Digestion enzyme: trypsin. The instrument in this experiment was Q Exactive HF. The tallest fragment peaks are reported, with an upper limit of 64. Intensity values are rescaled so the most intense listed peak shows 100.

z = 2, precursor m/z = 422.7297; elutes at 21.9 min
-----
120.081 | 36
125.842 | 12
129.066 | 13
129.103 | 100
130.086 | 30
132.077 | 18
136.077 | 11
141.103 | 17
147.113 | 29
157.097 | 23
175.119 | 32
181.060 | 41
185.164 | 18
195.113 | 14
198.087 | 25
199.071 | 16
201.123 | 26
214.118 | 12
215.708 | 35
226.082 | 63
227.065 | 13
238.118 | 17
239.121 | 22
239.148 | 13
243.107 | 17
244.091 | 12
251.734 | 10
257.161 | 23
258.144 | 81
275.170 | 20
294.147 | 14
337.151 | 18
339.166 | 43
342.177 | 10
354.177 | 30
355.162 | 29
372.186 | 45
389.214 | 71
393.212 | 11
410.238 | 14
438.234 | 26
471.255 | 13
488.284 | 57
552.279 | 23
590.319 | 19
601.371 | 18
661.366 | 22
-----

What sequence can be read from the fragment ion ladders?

At charge 2+, a precursor m/z of 422.7297 gives a neutral mass of 843.445 Da.

y series, read from the C-terminus, starting from water plus a proton (19.018):
y1 147.113: +128.095 = K
y2 275.170: +128.057 = Q
y3 389.214: +114.044 = N
y4 488.284: +99.070 = V
y5 601.371: +113.087 = L/I
Intact peptide (MH+) less the final y ion: 243.08 = a gap consistent with D + Q, or E + N, or G + W

These singly charged ions give only part of the sequence: [gap 243.08]LVNQK. L is written for L/I.

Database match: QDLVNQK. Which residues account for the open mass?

Gap 243.08 -> QD (243.086)
The whole peptide comes to 843.445 Da, against 843.445 measured.

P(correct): 99%
Peak annotations:
y1-H2O: 129.103
y2-NH3: 258.144
y3: 389.214
b2-H2O: 226.082
y4: 488.284
y3-NH3: 372.186
b3-H2O: 339.166
y1-NH3: 130.086
y1: 147.113
b4-H2O: 438.234
y2-H2O: 257.161
b5-H2O: 552.279
y2: 275.170
y5: 601.371
int. NQ: 243.107
b2-NH3: 227.065
y4-NH3: 471.255
b2: 244.091
int. VN: 214.118
int. VNQ: 342.177